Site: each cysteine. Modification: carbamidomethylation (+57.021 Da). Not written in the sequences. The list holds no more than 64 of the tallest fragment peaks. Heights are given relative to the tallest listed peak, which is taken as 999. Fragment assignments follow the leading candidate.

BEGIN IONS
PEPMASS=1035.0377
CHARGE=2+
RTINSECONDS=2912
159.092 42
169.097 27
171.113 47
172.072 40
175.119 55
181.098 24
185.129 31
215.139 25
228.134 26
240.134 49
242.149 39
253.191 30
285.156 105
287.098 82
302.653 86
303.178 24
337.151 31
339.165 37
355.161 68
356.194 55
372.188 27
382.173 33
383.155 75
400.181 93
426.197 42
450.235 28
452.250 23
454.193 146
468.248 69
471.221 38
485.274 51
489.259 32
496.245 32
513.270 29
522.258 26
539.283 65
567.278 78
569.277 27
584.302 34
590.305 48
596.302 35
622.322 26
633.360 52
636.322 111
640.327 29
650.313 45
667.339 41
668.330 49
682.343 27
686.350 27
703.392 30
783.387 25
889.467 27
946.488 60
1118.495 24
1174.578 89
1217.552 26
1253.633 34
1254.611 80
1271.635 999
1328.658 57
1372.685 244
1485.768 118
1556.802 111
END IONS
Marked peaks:
m/z 175.119: y1 +R
m/z 303.178: y2 +Q
m/z 489.259: y3 +W
m/z 590.305: y4 +T
m/z 703.392: y5 +L
m/z 889.467: y6 +W
m/z 946.488: y7 +G
m/z 1174.578: y9 +PM
m/z 1271.635: y10 +P
m/z 636.322: y10²⁺
m/z 1372.685: y11 +T
m/z 1485.768: y12 +L
m/z 1556.802: y13 +A
m/z 400.181: b4
m/z 513.270: b5 +L
m/z 584.302: b6 +A
m/z 1253.633: y10-H2O
m/z 1254.611: y10-NH3
m/z 382.173: b4-H2O
m/z 383.155: b4-NH3
m/z 496.245: b5-NH3
m/z 567.278: b6-NH3
m/z 372.188: a4
m/z 485.274: a5
m/z 171.113: int(GL)
m/z 172.072: int(NG)
m/z 185.129: int(LA)
m/z 215.139: int(LT)
m/z 242.149: int(GLA)
m/z 285.156: int(NGL)
m/z 287.098: int(DNG)
m/z 356.194: int(NGLA)
m/z 159.092: Imm-W
Assignment: LDNGLALTPPMGWLTWQR, high
Specificity: one end was not made by the enzyme; Order not shown by the fragments: L1-G4, P10-M11

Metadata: The sample is from Echinococcus multilocularis. The sample: material: metacestode vesicle tissue; method: nanoLC C18, Q Exactive, data-dependent label-free. The digesting enzyme was trypsin. Acquired with HCD fragmentation.